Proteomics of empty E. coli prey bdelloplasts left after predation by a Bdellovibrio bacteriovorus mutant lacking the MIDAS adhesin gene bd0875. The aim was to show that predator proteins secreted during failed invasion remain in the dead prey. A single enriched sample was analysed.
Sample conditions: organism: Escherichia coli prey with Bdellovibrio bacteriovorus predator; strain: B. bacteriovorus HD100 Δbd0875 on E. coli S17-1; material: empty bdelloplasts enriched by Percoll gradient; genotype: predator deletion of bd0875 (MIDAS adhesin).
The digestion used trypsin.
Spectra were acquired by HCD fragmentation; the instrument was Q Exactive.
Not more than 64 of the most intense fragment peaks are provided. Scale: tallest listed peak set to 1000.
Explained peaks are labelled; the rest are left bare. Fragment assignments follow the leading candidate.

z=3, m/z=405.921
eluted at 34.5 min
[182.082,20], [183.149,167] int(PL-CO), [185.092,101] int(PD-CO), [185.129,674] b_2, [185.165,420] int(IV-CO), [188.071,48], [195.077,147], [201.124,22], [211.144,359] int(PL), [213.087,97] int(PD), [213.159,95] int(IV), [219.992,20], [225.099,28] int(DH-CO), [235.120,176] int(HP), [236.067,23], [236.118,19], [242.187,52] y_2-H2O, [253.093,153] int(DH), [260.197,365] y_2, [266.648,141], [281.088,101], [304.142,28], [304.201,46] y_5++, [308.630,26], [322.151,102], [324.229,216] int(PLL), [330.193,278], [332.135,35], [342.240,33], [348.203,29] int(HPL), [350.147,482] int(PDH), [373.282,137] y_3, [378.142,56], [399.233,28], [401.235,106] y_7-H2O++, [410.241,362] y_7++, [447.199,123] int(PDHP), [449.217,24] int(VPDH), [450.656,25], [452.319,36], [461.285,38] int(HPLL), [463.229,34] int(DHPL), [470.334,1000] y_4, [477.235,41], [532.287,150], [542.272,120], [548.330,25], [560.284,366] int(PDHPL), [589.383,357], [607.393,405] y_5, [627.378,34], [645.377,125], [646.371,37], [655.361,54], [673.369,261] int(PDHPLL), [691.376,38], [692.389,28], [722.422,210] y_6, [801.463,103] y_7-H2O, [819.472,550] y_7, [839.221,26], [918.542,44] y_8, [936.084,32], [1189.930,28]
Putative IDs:
* LAIVPDHPLLK (prob. 99%)
Molecular formula: C58H98N14O14; Theoretical neutral mass: 1214.7387 Da; Neutral mass: 1214.741 Da